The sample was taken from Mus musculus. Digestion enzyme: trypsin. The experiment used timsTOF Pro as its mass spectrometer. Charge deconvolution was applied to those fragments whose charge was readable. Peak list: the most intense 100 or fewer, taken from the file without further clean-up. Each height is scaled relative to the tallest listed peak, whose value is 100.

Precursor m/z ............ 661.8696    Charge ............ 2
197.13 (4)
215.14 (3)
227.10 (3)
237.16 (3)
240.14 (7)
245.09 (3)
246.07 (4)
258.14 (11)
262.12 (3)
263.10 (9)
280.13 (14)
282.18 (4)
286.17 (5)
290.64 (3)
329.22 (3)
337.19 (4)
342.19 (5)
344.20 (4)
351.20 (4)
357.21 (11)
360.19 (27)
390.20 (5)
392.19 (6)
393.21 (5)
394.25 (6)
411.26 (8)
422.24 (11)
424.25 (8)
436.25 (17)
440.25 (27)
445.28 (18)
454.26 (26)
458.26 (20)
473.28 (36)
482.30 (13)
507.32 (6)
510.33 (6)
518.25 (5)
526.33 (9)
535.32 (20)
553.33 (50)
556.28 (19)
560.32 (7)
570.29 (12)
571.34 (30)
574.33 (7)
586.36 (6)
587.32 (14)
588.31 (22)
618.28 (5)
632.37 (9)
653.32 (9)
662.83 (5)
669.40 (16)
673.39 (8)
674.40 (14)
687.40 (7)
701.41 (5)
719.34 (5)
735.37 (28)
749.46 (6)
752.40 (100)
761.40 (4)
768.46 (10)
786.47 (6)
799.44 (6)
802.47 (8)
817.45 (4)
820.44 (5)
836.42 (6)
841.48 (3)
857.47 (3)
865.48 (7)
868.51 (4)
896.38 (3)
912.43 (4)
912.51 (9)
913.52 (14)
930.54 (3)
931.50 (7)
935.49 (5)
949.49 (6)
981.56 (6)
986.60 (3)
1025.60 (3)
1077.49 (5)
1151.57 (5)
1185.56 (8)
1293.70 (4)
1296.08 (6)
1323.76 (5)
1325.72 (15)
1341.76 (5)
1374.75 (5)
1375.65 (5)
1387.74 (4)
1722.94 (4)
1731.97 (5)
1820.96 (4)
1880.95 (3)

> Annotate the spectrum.
y2 = 280.13, y3 = 393.21, y4 = 556.28, y6 = 752.40, y7 = 865.48, b3 = 258.14, b4 = 357.21, b5 = 458.26, b6 = 571.34, b9 = 930.54, y2-H2O = 262.12, y2-NH3 = 263.10, y6-NH3 = 735.37, y8-NH3 = 949.49, b3-H2O = 240.14, b5-H2O = 440.25, b6-H2O = 553.33, b8-H2O = 749.46, b9-H2O = 912.51, b10-H2O = 1025.60, a4 = 329.22, int SVV = 286.17, int PVY = 360.19, int VTLP = 411.26, int LPVY = 473.28, int PVYLN = 587.32

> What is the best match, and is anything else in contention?
ASVVTLPVYLNF, 99%

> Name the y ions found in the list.
y2, y3, y4, y6 and y7.

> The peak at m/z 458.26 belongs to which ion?
The ion b5 gives the peak at m/z 458.26; it corresponds to the first 5 residues (ASVVT), charge 1+.

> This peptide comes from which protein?
Cytoplasmic dynein 1 heavy chain 1 (Dync1h1, Q9JHU4), residues 4600 to 4611.

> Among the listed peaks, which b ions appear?
b3, b4, b5, b6 and b9.